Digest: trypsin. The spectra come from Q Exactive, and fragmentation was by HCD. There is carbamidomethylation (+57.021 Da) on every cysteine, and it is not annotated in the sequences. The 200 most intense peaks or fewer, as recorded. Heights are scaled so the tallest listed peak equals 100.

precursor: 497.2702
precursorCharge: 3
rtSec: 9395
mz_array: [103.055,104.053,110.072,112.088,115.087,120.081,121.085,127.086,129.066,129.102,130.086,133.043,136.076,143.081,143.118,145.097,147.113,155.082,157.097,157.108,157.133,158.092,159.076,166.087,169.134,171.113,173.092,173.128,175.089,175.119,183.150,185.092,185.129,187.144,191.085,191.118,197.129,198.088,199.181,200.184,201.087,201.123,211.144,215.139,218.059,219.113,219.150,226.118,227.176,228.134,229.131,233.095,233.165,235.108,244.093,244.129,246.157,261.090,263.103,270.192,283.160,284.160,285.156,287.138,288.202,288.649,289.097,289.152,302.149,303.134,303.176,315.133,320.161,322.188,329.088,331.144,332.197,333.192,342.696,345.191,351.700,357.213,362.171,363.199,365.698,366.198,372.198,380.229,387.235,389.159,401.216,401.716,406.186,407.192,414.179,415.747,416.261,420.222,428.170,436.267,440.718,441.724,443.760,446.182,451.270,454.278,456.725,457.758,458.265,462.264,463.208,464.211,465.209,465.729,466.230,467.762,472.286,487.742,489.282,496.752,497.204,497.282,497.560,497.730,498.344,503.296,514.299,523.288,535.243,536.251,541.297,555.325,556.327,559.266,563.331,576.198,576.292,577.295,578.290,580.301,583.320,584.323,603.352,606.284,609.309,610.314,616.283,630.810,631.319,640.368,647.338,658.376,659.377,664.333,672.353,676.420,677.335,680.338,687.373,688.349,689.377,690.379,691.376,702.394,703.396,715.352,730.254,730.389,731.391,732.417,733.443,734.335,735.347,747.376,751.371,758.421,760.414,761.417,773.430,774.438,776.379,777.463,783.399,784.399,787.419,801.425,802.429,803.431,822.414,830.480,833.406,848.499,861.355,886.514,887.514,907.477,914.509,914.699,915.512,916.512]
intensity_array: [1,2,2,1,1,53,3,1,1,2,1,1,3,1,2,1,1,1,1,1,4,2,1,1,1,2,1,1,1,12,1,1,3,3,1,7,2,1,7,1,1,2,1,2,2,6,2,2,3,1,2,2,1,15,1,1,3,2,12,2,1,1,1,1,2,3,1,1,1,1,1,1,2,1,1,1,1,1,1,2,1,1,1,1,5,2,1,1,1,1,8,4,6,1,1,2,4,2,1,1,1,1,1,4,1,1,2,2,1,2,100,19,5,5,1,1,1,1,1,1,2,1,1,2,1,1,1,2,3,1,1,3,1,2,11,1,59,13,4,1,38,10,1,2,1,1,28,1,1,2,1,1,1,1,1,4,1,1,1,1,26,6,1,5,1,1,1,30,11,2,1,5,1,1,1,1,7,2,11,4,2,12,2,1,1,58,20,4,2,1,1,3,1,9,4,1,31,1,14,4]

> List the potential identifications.
1) RLPSEFALLGCAR (prob. 99%)

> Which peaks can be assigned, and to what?
y4 at 463.21; y5 at 576.29; b7 at 801.43; imm F at 120.08; b5 at 583.32; b8 at 914.51; b6 at 730.39; y6 at 689.38; b7 isotope at 802.43; y4 isotope at 464.21; b8 isotope at 915.51; y5 isotope at 577.30; y1 at 175.12; b6 isotope at 731.39; a7 at 773.43; b5 isotope at 584.32; a8 at 886.51; b7^2+ at 401.22; int(LL-CO) at 199.18; int(FA-CO) at 191.12; y7 at 760.41; int(FA) at 219.11; y6 isotope at 690.38; y3 at 406.19; b6^2+ at 365.70; a6 at 702.39; b7 2nd isotope at 803.43; y4-NH3 at 446.18; a8 isotope at 887.51; a7 isotope at 774.44; int(AL-CO) at 157.13; b7^2+ isotope at 401.72; b8 2nd isotope at 916.51; y2 at 246.16; y5^2+ at 288.65; imm F isotope at 121.09; a5 at 555.33; int(AL) at 185.13; int(LL) at 227.18; y1-NH3 at 158.09; y2-NH3 at 229.13; y7 isotope at 761.42; int(LG-CO) at 143.12; b6^2+ isotope at 366.20; b2 at 270.19; b8^2+ at 457.76; y6^2+ at 345.19; int(GC) at 218.06; int(LG) at 171.11; y5-NH3 at 559.27; y5^2+ isotope at 289.15; y3-NH3 at 389.16; y8 at 907.48; int(GCA) at 289.10; int(PS) at 185.09; int(PS-CO) at 157.10; y6 2nd isotope at 691.38; y3 isotope at 407.19; b5-H2O^2+ at 283.16; b4 at 454.28; a6 isotope at 703.40; int(LGC) at 331.14; y7-NH3^2+ at 372.20; imm R-NH3 at 112.09; int(LP-CO) at 183.15; b2-NH3^2+ at 127.09; y6-NH3 at 672.35; b4-H2O at 436.27; b9^2+ at 514.30; y1-H2O at 157.11; a5 isotope at 556.33; int(FAL) at 332.20; imm C(cam) at 133.04; int(LL-CO) isotope at 200.18; int(LP) at 211.14

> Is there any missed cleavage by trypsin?
The missed-cleavage count is 1, with no cut after R1.